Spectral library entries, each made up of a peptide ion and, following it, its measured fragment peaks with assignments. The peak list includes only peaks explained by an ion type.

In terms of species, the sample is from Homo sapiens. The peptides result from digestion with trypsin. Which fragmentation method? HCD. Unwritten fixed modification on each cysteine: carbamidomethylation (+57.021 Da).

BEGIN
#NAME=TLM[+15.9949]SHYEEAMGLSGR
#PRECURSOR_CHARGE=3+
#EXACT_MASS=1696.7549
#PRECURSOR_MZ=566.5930
m/z        Int.       annotation
136.08     22         immonium Y
158.09     23         y1-NH3
175.12     40         y1
187.14     416        a2
189.07     10         internal-MG
215.14     129        b2
225.10     19         internal-SH
232.14     48         y2
302.15     28         y3-NH3
319.17     244        y3
432.26     140        y4
472.26     19         y5-NH3
489.28     1000       y5
504.21     17         b8++
530.72     24         b9-H2O++
539.73     31         b9++
620.32     259        y6
691.36     104        y7
733.82     17         b13++
742.32     67         y13++
749.33     23         b6
820.40     38         y8
949.44     29         y9
1007.42    54         b8
1060.45    30         b9-H2O
1078.45    180        b9
1112.50    29         y10
1266.52    23         b11
END
Est. probability: 0.99

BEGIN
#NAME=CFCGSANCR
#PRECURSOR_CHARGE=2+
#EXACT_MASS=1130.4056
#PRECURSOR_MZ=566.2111
m/z        Int.       annotation
120.08     49         immonium F
133.04     353        a1
158.09     33         y1-NH3
175.12     92         y1
280.11     985        a2
308.11     295        b2
449.19     35         y3
468.13     64         b3
520.23     125        y4
557.70     36         parent-NH3++
607.26     146        y5
664.28     688        y6
807.28     37         y7-NH3
824.31     1000       y7
971.39     55         y8
END
Est. probability: 0.99

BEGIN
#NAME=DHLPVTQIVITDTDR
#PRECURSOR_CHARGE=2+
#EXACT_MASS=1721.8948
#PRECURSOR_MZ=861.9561
m/z        Int.       annotation
169.13     33         internal-PV-CO
175.12     125        y1
197.13     27         internal-PV
212.10     66         internal-TQ-H2O
225.10     75         a2
230.11     23         internal-TQ
235.08     61         b2-H2O
242.15     23         internal-QI
251.15     20         internal-HL
253.09     1000       b2
348.17     84         b3-H2O
366.18     442        b3
391.19     139        y3
426.24     60         internal-PVTQ
539.32     55         internal-PVTQI
607.27     38         y5
638.39     38         internal-PVTQIV
720.35     34         y6
819.42     55         y7
932.51     66         y8
1060.56    34         y9
1161.61    88         y10
1260.69    31         y11
1357.73    688        y12
1470.82    65         y13
END
Est. probability: 0.99

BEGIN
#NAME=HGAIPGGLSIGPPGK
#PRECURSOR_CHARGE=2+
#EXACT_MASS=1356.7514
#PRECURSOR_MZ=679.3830
m/z        Int.       annotation
110.07     330        immonium H
129.10     223        y1-H2O
147.11     79         y1
186.12     89         y2-H2O
195.09     482        b2
212.10     51         internal-PGG
248.11     211        b3-H2O
266.12     552        b3
301.19     74         y3
351.21     241        a4
379.21     771        b4
398.24     271        y4
455.26     291        y5
979.56     1000       y11
1092.63    65         y12
1163.67    55         y13
1220.68    74         y14
END
Est. probability: 0.99